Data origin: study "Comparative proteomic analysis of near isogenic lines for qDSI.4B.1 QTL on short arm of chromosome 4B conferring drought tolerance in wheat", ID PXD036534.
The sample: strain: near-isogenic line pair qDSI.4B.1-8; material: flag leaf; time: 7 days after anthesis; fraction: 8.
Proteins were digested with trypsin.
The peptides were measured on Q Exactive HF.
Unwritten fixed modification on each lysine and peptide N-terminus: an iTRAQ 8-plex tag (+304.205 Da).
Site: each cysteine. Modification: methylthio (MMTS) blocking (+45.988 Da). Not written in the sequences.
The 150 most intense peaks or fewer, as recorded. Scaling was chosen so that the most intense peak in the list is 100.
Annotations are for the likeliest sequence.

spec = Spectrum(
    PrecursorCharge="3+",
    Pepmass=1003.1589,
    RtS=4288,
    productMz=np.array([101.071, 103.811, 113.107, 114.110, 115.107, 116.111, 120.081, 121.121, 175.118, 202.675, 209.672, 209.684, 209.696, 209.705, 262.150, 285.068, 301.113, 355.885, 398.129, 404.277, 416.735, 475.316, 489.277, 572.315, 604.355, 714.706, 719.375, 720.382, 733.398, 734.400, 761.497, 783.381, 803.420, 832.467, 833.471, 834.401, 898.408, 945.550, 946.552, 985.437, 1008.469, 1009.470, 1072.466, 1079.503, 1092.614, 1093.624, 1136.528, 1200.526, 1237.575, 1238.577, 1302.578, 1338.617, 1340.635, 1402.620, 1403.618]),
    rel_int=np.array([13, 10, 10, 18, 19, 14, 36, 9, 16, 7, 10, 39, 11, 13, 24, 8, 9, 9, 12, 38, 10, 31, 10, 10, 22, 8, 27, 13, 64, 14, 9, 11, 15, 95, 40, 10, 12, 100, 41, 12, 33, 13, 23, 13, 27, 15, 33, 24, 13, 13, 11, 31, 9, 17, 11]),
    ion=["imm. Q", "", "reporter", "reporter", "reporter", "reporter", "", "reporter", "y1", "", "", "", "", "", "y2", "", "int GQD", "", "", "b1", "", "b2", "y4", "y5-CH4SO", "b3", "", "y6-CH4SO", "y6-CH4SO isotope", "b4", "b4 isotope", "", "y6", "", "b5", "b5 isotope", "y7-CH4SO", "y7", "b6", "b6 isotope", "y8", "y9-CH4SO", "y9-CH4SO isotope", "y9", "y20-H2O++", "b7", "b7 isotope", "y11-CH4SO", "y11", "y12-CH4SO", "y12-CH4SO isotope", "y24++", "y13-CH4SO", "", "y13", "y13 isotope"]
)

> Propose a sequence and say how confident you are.
VAEEVIFGQDNVTTGASSDFM[+15.9949]QVSR
Reliability: very strong, 99%
Lower-ranked matches: none